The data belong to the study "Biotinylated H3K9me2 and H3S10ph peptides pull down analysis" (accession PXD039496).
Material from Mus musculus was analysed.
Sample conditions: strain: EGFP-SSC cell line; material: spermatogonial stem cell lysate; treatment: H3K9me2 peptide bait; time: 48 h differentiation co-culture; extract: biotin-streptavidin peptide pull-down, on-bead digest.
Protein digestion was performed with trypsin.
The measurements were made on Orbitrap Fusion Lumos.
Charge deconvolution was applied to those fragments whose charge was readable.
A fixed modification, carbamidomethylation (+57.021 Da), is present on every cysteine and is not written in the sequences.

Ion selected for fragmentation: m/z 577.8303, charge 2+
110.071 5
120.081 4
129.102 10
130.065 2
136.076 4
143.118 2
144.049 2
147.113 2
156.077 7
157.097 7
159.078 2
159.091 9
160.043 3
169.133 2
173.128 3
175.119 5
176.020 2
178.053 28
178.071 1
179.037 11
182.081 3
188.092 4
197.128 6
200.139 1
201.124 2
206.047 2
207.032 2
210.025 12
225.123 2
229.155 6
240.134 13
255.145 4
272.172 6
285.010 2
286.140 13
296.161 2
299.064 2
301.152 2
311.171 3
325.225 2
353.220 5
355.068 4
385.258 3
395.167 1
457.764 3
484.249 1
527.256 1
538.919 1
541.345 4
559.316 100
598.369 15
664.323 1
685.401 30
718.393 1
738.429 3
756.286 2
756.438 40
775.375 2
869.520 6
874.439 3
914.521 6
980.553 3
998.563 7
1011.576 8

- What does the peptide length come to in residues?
  12 residues.

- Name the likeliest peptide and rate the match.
  GVT(+27.99)IASGGVLPR
Reliability: 0.90

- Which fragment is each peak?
  756.44 (y8+), 685.40 (y7+), 598.37 (y6+), 286.14 (b3+), 129.10 (a2+), 157.10 (b2+), 998.56 (y10+), 869.52 (y9+), 272.17 (y2+), 175.12 (y1+), 255.15 (y2-NH3+), 541.35 (y5+), 738.43 (y8-H2O+), 385.26 (y3+), 301.15 (int SGGV)

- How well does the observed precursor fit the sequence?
  Error +0.5 ppm vs. calculated m/z 577.8300.

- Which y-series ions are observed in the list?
  y1, y2, y3, y5, y6, y7, y8, y9 and y10.